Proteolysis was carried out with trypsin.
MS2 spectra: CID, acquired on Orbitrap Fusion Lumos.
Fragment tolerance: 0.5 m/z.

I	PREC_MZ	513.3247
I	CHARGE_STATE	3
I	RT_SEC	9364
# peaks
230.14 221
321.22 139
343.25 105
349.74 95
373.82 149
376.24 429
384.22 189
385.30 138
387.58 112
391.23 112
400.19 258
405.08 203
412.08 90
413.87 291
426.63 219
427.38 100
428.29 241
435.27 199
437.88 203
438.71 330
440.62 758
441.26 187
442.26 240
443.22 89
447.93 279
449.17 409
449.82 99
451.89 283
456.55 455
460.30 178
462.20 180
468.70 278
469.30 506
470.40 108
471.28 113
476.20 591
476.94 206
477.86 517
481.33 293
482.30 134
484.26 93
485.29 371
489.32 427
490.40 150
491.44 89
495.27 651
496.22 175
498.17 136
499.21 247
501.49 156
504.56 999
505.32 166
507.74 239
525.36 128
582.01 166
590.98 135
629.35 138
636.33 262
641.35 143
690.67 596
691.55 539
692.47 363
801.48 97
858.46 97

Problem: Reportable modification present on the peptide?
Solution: Yes: a TMT 6/10/11-plex tag on the N-terminus and a TMT 6/10/11-plex tag on K8.

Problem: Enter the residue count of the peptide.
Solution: It contains 8 residues.

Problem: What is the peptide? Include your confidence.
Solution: [+229.1629]-RLFQQFLK[+229.1629] [probable, 95%]

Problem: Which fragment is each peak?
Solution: y1+ (376.24) | b5++ (451.89) | a2+ or y2-H2O+ (471.28) | b2-H2O+ (481.33) | y2+ (489.32) | y2+ isotope (490.40) | b2+ (499.21) | b6++ (525.36) | b7++ (582.01) | b3-NH3+ (629.35) | y3+ (636.33)

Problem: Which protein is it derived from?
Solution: Rhodopsin kinase GRK1 (Grk1, Q9WVL4), residues 70 to 77.

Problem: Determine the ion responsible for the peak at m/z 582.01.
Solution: m/z 582.01 corresponds to b7++, i.e. the first 7 residues (RLFQQFL), charge 2+.

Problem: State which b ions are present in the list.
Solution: b2, b5, b6 and b7.